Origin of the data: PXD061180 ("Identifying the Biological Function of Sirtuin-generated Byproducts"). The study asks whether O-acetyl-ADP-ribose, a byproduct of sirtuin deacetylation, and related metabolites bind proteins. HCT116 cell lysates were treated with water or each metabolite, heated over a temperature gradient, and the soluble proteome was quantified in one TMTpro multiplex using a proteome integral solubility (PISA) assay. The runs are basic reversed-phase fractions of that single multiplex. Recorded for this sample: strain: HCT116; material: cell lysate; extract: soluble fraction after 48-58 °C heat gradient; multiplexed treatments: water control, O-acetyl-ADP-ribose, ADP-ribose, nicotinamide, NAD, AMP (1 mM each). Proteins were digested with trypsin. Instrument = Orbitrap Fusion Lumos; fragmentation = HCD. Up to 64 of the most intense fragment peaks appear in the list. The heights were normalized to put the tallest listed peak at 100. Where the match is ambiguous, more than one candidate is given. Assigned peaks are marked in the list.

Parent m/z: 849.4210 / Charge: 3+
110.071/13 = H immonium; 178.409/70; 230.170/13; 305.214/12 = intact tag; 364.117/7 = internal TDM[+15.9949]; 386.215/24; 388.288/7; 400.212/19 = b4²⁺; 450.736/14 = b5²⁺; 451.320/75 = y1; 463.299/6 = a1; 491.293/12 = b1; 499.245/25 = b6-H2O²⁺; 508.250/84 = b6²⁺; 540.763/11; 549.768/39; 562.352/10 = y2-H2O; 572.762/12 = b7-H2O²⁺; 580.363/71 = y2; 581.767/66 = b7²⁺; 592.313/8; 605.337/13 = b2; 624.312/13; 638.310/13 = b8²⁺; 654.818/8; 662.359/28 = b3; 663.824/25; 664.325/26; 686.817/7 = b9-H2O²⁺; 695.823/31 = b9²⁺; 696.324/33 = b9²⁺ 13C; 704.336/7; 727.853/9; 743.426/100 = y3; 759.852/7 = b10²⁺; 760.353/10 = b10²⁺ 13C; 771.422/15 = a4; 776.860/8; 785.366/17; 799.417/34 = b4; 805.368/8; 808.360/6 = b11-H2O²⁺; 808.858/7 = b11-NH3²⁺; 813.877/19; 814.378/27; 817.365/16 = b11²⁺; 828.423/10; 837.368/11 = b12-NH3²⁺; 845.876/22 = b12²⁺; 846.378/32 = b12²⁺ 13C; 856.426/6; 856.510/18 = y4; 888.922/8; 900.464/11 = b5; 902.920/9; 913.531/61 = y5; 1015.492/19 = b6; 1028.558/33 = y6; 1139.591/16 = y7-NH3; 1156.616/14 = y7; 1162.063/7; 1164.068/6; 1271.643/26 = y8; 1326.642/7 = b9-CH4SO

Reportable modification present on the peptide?
Affirmative: a TMTpro tag on the N-terminus, oxidation on M7 and a TMTpro tag on K16.

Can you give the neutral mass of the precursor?
With 1.00728 as the proton mass, (m/z − 1.00728) × 3 = 2545.241 Da.

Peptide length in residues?
16 amino acid residues.

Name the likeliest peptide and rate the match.
[+304.2071]-WNGHTDM[+15.9949]IDQDGLYEK[+304.2071], very strong, 99%

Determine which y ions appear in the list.
y1, y2, y3, y4, y5, y6, y7 and y8.

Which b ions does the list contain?
b1, b2, b3, b4, b5, b6, b7, b8, b9, b10, b11 and b12.

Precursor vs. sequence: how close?
The calculated m/z comes out at 849.4208, for an error of +0.3 ppm.